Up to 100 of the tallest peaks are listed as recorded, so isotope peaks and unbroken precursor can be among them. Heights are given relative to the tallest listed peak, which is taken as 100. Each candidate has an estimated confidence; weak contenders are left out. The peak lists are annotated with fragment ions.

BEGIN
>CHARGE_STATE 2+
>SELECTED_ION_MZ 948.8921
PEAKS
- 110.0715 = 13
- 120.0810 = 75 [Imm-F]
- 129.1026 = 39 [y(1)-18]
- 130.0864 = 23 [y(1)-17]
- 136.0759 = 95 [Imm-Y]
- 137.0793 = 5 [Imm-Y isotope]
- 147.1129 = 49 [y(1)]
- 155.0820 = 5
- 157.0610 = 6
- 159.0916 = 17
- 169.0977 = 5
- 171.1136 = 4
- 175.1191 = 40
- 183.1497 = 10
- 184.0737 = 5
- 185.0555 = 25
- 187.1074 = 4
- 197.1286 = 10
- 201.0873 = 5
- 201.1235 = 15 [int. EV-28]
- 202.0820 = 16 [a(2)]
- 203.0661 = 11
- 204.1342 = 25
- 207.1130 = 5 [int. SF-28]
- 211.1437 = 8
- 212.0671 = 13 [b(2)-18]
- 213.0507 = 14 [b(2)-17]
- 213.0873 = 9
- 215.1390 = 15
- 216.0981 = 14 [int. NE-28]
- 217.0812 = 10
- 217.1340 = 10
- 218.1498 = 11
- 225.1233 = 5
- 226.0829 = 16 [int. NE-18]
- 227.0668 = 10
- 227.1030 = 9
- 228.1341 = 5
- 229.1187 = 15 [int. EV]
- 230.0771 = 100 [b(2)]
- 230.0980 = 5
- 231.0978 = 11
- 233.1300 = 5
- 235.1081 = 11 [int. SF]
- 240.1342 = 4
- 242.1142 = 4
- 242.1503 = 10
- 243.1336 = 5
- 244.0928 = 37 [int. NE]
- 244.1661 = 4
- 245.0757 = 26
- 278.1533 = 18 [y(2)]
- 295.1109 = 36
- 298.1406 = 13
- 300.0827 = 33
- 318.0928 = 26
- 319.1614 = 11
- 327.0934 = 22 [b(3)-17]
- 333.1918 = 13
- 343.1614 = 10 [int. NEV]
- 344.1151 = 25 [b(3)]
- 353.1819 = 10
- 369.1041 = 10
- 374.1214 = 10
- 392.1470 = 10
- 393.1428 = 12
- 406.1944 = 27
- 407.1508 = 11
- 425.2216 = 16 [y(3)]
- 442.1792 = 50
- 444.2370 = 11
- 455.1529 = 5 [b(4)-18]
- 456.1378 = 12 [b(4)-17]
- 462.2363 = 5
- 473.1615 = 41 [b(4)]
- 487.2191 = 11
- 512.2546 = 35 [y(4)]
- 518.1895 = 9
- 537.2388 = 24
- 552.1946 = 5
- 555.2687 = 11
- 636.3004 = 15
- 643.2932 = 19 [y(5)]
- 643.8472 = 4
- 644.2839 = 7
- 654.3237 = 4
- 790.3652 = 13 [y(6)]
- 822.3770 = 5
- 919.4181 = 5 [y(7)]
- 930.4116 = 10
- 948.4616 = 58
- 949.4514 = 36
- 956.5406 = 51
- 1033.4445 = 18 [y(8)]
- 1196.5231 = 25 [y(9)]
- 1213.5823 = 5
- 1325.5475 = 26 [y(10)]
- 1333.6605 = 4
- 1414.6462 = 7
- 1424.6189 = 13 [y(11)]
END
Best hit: NDNEVEYNEFMSFMK (0.99)
Formula: C82H117N19O29S2
Monoisotopic mass: 1895.7706 Da
Mass error: -0.5 ppm
Residues the ladder does not order: N1-D2

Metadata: The study's record names Spodoptera frugiperda and Trichoplusia ni. Peptides were generated by digestion with trypsin. Fragment m/z values are singly charged equivalents where a charge could be assigned, and as recorded otherwise.